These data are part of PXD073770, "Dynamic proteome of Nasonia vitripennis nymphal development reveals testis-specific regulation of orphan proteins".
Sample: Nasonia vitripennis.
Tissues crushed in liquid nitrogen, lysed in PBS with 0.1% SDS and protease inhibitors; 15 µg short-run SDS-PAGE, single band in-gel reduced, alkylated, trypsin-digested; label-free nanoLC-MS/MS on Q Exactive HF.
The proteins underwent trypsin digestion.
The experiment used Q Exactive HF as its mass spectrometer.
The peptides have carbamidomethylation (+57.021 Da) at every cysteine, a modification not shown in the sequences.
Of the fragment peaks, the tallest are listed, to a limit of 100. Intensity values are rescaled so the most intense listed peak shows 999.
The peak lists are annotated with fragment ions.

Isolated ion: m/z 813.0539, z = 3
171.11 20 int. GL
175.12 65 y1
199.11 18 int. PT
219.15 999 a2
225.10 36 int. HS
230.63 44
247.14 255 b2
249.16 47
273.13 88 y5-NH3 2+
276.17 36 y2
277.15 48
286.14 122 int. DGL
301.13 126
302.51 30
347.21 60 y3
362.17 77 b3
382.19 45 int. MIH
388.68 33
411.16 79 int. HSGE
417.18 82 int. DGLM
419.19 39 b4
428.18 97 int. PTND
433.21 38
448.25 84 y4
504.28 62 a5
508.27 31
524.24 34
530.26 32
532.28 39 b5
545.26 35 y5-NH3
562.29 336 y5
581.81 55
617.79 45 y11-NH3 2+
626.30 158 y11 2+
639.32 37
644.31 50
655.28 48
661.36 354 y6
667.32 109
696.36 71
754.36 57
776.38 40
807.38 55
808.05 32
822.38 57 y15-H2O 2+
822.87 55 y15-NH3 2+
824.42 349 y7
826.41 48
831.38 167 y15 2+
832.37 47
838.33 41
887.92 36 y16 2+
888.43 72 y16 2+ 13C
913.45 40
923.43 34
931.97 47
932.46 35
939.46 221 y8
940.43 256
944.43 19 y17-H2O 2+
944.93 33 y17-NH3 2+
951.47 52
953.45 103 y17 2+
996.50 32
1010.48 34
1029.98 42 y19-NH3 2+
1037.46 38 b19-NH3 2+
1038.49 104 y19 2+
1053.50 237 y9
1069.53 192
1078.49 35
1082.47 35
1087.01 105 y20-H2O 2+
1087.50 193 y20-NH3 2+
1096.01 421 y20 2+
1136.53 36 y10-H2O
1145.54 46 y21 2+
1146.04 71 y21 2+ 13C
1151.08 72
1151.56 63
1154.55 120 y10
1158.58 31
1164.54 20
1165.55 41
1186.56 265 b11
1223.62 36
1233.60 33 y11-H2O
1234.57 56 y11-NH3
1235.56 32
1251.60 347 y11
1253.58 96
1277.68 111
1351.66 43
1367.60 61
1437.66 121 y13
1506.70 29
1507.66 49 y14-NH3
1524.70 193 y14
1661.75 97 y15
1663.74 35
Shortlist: {"FVDGLMIHSGEPTNDYVNTATR": "secure, 99%"}
Modifications: none; Calculated monoisotopic mass: 2436.1380 Da; Share of listed intensity explained: 73%; Bond coverage: 20 of 21; Protein's organism: Nasonia vitripennis; Order not fixed by the main ion series: G10-E11